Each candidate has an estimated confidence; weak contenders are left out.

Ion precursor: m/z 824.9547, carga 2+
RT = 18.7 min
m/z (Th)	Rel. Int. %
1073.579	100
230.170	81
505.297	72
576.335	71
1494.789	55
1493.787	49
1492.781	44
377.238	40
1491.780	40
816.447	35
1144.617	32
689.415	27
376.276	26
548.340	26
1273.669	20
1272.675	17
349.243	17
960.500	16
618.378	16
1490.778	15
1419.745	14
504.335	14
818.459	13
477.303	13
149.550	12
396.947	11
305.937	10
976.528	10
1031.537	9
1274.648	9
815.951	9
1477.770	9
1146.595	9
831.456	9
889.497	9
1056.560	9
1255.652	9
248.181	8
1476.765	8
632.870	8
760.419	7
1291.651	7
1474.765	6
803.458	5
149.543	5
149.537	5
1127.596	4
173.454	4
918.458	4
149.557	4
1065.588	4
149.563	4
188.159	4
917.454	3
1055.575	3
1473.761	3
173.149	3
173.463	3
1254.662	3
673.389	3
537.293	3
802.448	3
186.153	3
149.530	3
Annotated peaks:
y8 1073.579
whole tag 230.170
b2 505.297
b3 576.335
b1 377.238
precursor-NH3 2+ 816.447
y9 1144.617
y4 689.415
y1 376.276
a3 548.340
y10 M+1 1273.669
y10 1272.675
a1 349.243
b7 960.500
y3 618.378
y2 504.335
y5 818.459
a2 477.303
y7 976.528
b8 1031.537
precursor-H2O 2+ 815.951
b6 831.456
y6 889.497
y8-NH3 1056.560
y10-NH3 1255.652
b5 760.419
a6 803.458
y9-NH3 1127.596
y8-H2O 1055.575
y10-H2O 1254.662
b4 673.389
y8 2+ 537.293
Ranking:
  (+229.16)-FQAPSAEANQK(+229.16) (0.99)
Formula: C67[13C]8H119N17[15N]2O22
Error: -2.3 ppm
Intensity explained: 67%
Backbone bonds with an ion: 10 of 10
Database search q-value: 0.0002
From protein: Actin-related protein T2 (ACTRT2, Q8TDY3)
Residues: 44-54
Taxon: Homo sapiens

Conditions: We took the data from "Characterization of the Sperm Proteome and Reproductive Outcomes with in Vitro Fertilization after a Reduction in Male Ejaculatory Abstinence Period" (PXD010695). Sample organism: Homo sapiens. Proteolysis was carried out with trypsin. Which instrument and fragmentation? Orbitrap Fusion and HCD.